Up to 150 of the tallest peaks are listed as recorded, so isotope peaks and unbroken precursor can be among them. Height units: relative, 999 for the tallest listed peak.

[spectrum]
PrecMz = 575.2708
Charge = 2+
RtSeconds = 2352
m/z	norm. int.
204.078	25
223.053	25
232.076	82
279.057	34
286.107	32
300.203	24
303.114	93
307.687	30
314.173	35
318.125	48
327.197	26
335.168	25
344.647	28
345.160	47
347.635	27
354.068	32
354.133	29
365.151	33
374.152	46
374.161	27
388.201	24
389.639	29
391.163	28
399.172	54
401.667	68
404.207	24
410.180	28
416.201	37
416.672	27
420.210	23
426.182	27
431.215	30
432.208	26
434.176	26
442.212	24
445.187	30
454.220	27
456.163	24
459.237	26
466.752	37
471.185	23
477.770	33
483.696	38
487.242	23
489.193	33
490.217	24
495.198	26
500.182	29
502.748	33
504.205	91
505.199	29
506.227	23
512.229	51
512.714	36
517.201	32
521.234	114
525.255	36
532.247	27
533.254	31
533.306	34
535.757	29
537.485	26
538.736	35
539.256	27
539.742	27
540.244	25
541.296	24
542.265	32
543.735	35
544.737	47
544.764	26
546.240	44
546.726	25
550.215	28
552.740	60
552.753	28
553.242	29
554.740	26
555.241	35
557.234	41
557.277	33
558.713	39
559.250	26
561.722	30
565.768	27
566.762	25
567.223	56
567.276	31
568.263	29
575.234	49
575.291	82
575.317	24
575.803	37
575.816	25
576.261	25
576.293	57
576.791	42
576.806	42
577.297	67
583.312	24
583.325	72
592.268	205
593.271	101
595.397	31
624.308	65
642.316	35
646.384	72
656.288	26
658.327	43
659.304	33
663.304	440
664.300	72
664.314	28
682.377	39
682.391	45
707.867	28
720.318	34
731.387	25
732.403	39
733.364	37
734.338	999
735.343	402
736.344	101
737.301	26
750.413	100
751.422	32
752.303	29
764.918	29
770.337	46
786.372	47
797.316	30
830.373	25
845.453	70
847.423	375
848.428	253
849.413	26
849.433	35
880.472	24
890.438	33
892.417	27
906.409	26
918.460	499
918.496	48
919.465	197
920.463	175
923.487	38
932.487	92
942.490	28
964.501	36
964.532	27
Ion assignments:
y3 +WC[+57.0215]R 521.234
y4 +A 592.268
y5 +A 663.304
y6 +A 734.338
y7 +L 847.423
y8 +A 918.460
b2 +AC[+57.0215] 232.076
b3 +A 303.114
b4 +L 416.201
b5 +A 487.242
y2-17 318.125
y3-17 504.205
a2 204.078
a4 388.201
a5 459.237
precursor-17^2+ 566.762
int. C[+57.0215]AL 345.160
int. AAWC[+57.0215] 489.193
y4 13C 593.271
y5 13C 664.314
y6 13C 735.343
y6 13C2 736.344
y7 13C 848.428
y7 13C2 849.433
y8 13C 919.465
y8 13C2 920.463
Top hit: AC[+57.0215]ALAAAWC[+57.0215]R
Probability: 0.99
Lower-ranked matches: none
Molecular formula: C48H76N16O13S2 | Calculated mass: 1148.5219 Da | Explained intensity: 50% | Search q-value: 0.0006 | Precursor neutral mass: 1148.527 Da | Order not fixed by the main ion series: A1-C2, W8-R10

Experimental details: The sample material stems from Adineta vaga. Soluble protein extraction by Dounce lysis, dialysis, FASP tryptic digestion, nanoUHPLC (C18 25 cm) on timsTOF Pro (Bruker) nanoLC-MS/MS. Conditions of this sample: material: whole animal soluble protein extract. Cleaved with trypsin. The spectra were recorded on timsTOF Pro.